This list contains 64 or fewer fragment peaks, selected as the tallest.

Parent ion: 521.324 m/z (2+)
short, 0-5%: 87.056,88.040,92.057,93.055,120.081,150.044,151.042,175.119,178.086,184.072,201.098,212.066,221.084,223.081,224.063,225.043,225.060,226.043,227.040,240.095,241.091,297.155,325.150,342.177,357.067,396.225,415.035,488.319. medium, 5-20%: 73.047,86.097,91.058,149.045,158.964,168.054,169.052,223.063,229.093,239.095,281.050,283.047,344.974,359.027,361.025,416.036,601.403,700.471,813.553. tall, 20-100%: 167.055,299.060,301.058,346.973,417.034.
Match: NNLVLSLLR
ID confidence: 0.90
Molecular formula: C46H84N14O13 | Bonds covered: 5 of 8 | From protein: Putative Sulfotransferase domain protein (NVIE_021720, A0A060HTL7) | Location: 236-244 | Taxon: Nitrososphaera viennensis | Precursor neutral mass: 1040.633 Da | Order taken from the database: S6-L8
What each peak is:
* 175.119 = y1
* 488.319 = y4
* 601.403 = y5
* 700.471 = y6
* 813.553 = y7
* 229.093 = b2
* 342.177 = b3
* 212.066 = b2-NH3
* 325.150 = b3-NH3
* 87.056 = a1
* 201.098 = a2
* 86.097 = imm L/I

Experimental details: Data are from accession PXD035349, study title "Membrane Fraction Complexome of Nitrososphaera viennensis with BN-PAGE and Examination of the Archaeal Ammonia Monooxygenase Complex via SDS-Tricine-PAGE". The biological material was derived from Nitrososphaera viennensis EN76. The study characterises the membrane protein complexes of the ammonia-oxidizing archaeon Nitrososphaera viennensis to determine the subunit composition of the ammonia monooxygenase (AMO) complex. Membrane proteins from bioreactor-grown cells were separated by blue native PAGE, and gel bands were analysed by proteomics. The main AMO band was further resolved by SDS-Tricine-PAGE, and an AmoC band was digested with trypsin, chymotrypsin or GluC to distinguish AmoC homologs. Recorded for this sample: strain: EN76; material: membrane fraction; medium: freshwater medium with ammonium chloride and pyruvate; setting: continuous bioreactor culture; extract: n-dodecyl-beta-D-maltoside solubilised membrane proteins, gel bands. Digested with trypsin. Data acquired on Q Exactive HF. Charge deconvolution was applied to those fragments whose charge was readable.